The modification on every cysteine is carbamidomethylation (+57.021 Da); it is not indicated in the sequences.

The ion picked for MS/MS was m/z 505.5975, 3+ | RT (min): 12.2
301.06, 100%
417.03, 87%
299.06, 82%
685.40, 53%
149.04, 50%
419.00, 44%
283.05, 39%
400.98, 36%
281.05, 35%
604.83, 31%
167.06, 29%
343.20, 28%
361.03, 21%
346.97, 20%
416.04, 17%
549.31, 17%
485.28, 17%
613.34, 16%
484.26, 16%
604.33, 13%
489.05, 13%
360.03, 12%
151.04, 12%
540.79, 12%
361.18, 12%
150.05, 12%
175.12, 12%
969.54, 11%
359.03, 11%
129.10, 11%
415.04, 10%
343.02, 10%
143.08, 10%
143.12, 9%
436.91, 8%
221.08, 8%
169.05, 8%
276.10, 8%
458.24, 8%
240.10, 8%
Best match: AAM[+15.9949]QQGNIPVKGER (confidence 99%)
Modifications: oxidation on M3; Protein: Flagellar secretion chaperone FliS (fliS, Q9KQ65); Location: 42-55; Protein's organism: Vibrio cholerae; Observed mass: 1513.771 Da; Order not fixed by the main ion series: G6-I8, P9-K11, G12-E13
Assignments: y1 (175.12), y3 (361.18), y6 (685.40), y6 2+ (343.20), y9 (969.54), y9 2+ (485.28), y10 2+ (549.31), y11 2+ (613.34), y12 3+ (458.24), b2 (143.08), y10-NH3 2+ (540.79), y11-H2O 2+ (604.33), y11-NH3 2+ (604.83), p-CH4SO 3+ (484.26)

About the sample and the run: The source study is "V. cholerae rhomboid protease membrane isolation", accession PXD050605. Taxonomy: Vibrio cholerae O1 biovar El Tor str. N16961. Proteins were digested with trypsin. The mass spectrometer was Orbitrap Fusion Lumos.